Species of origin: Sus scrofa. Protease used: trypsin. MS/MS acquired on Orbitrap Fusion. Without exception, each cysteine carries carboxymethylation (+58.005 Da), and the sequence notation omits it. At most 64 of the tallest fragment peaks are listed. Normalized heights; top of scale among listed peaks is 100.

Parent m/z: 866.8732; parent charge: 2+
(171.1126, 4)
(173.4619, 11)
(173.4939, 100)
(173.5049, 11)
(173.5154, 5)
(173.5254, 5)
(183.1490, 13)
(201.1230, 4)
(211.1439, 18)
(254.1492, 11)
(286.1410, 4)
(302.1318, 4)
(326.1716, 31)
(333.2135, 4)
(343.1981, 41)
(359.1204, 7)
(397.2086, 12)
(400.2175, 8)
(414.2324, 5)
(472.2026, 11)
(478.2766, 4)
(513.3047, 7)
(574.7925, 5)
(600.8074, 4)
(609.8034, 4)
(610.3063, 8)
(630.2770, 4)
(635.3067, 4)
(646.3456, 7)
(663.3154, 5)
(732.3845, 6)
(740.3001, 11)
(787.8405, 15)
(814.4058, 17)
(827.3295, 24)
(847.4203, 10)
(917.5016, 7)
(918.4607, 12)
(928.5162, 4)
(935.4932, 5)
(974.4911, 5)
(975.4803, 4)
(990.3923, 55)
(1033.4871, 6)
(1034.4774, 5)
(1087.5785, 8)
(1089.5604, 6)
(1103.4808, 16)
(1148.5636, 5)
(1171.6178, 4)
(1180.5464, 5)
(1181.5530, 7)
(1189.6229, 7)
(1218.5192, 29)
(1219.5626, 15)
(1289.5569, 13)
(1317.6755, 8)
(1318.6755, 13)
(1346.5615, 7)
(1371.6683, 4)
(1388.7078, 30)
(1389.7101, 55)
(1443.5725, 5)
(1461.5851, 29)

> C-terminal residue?
Lysine, K.

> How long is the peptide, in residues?
The peptide is 16 residues long.

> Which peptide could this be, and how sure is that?
1. ASLN[Deamidated]GADIYSGCCTLK - very strong

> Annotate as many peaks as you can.
y6 at 740.3001, y7 +S at 827.3295, y8 +Y at 990.3923, y9 +I at 1103.4808, y10 +D at 1218.5192, y11 +A at 1289.5569, y12 +G at 1346.5615, y13 +N[Deamidated] at 1461.5851, y14 2+ +L at 787.8405, b7 at 630.2770, y13-H2O at 1443.5725, b3-H2O at 254.1492, internal LN[Deamidated]G at 286.1410, internal N[Deamidated]GAD at 359.1204

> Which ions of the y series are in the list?
y6, y7, y8, y9, y10, y11, y12, y13 and y14.

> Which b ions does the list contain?
b7.